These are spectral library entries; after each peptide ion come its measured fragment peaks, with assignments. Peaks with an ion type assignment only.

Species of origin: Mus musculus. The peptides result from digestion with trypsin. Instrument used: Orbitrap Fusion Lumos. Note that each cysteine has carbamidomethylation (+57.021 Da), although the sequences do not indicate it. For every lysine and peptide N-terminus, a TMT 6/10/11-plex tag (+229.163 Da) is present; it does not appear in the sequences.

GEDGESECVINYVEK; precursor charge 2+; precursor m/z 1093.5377
230.170:100 tag ion
287.191:37 b1+
376.275:53 y1+
505.318:36 y2+
531.261:79 b3+
604.386:16 y3+
689.331:14 a5+
717.325:33 b5+
767.449:13 y4+
776.365:15 a6+
804.356:21 b6+
881.491:21 y5+
905.403:19 a7+
933.399:25 b7+
1085.019:16 parent-NH3++
1164.501:19 a9+
1192.499:38 b9+
1253.678:12 y8+
1305.583:36 b10+
1419.624:39 b11+
1582.683:12 b12+
1655.810:15 y12+
Confidence in the match: 0.99

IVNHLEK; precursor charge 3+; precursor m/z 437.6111
110.071:80 imm(H)
230.170:57 tag ion
315.259:16 a1+
343.254:38 b1+
347.215:6 b4++
376.275:28 y1+
414.327:4 a2+
442.322:35 b2+
487.307:12 y2-H2O+
505.318:77 y2+
528.370:16 a3+
556.365:100 b3+
618.402:33 y3+
665.428:9 a4+
676.398:16 b4-NH3+
693.423:7 b4+
755.460:2 y4+
Confidence in the match: 0.99

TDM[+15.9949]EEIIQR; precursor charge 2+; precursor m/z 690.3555
175.119:12 y1+
230.170:19 tag ion
286.151:5 y2-NH3+
303.177:2 y2+
303.223:3 a1+
331.218:2 b1+
399.235:2 y3-NH3+
418.249:8 a2+
446.245:9 b2+
529.282:2 b3-CH4SO+
529.345:5 y4+
658.356:100 parent-CH4SO++
722.322:2 b4+
787.366:19 b5-CH4SO+
787.428:4 y6+
851.363:5 b5+
870.467:11 y7-CH4SO+
900.449:11 b6-CH4SO+
964.449:3 b6+
985.493:3 y8-CH4SO+
1013.533:5 b7-CH4SO+
Confidence in the match: 0.99

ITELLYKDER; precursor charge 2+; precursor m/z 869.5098
175.119:22 y1+
230.170:97 tag ion
304.161:100 y2+
315.259:33 a1+
343.254:28 b1+
444.301:14 b2+
545.349:8 a3+
573.344:33 b3+
636.356:6 int(YKD)
686.427:23 b4+
717.933:12 b8++
782.448:8 b9++
799.512:24 b5+
860.506:13 parent-H2O++
860.997:38 parent-NH3++
922.482:6 y5-NH3+
939.508:10 y5+
962.574:12 b6+
1052.592:12 y6+
1165.675:15 y7+
1294.719:11 y8+
1378.741:7 y9-NH3+
1395.764:47 y9+
1434.857:42 b8+
Confidence in the match: 0.99

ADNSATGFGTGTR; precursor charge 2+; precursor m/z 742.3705
120.081:17 imm(F)
158.092:13 y1-NH3+
175.119:46 y1+
230.170:100 tag ion
259.140:13 y2-NH3+
273.212:31 a1+
301.207:28 b1+
316.161:17 y3-NH3+
333.188:12 y3+
416.234:80 b2+
474.230:14 y5-NH3+
491.256:11 y5+
530.277:23 b3+
589.314:19 a4+
617.309:40 b4+
660.351:16 a5+
688.346:38 b5+
695.346:15 y7+
789.393:26 b6+
796.394:13 y8+
828.404:10 b7-H2O+
846.414:53 b7+
867.431:21 y9+
954.463:25 y10+
965.488:16 a8+
993.483:20 b8+
1050.501:24 b9+
1051.479:12 y11-NH3+
1068.505:98 y11+
1183.532:27 y12+
Confidence in the match: 0.99